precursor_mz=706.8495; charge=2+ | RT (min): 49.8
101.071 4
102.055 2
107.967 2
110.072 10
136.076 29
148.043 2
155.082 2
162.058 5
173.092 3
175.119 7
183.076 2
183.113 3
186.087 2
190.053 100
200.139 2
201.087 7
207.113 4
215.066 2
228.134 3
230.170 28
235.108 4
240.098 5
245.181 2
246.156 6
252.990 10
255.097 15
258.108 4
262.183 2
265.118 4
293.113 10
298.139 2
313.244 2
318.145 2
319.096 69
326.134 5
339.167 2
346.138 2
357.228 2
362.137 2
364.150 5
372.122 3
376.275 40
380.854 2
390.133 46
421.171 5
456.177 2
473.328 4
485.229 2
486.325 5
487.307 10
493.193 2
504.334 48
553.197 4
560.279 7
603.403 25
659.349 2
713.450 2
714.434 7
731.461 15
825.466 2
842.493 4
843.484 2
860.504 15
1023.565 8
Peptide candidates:
* [Acetyl]-M[Oxidation]EAYEQVQK[TMT6plex] | very high, 99%
Mods: acetylation on the N-terminus, oxidation on M1 and a TMT 6/10/11-plex tag on K9 | Chemical formula: C58[13C]4H98N13[15N]O21S | Monoisotopic mass: 1411.6856 Da | Mass error: -0.8 ppm | Explained intensity: 87% | Bonds covered: 8 of 8 | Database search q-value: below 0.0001 | Source protein: Protein FAM32A (Fam32a, Q9CR80) | Location: 1-9 | Residues the ladder does not order: none
Peak identities: 376.28 y1; 504.33 y2; 603.40 y3; 731.46 y4; 860.50 y5; 1023.57 y6; 190.05 b1; 319.10 b2; 390.13 b3; 553.20 b4; 486.33 y2-H2O; 487.31 y2-NH3; 713.45 y4-H2O; 714.43 y4-NH3; 842.49 y5-H2O; 843.48 y5-NH3; 255.10 b2-CH4SO; 326.13 b3-CH4SO; 372.12 b3-H2O; 162.06 a1; 362.14 a3; 173.09 EA-CO internal; 183.08 EA-H2O internal; 200.14 QV-CO internal; 201.09 EA internal; 207.11 AY-CO internal; 228.13 QV internal; 235.11 AY internal; 240.10 EQ-H2O internal; 258.11 EQ internal; 265.12 YE-CO internal; 293.11 YE internal; 346.14 EAY-H2O internal; 364.15 EAY internal; 421.17 YEQ internal; 493.19 EAYE internal; 101.07 imm. Q; 102.06 imm. E; 136.08 imm. Y; 230.17 cleaved tag

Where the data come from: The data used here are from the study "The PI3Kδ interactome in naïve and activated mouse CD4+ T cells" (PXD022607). organism=Mus musculus. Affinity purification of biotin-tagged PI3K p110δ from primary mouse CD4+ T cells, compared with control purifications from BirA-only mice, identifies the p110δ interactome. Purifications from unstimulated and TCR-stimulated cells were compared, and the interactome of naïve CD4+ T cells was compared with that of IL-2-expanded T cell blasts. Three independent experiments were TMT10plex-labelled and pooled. Conditions of this sample: material: CD4+ T cell blasts; extract: streptavidin affinity purification; mixed: p110δ-AviTag vs control pull-down, unstimulated vs TCR-stimulated. The proteins were cleaved with trypsin. The measurements used Q Exactive Plus as the mass spectrometer and HCD for fragmentation.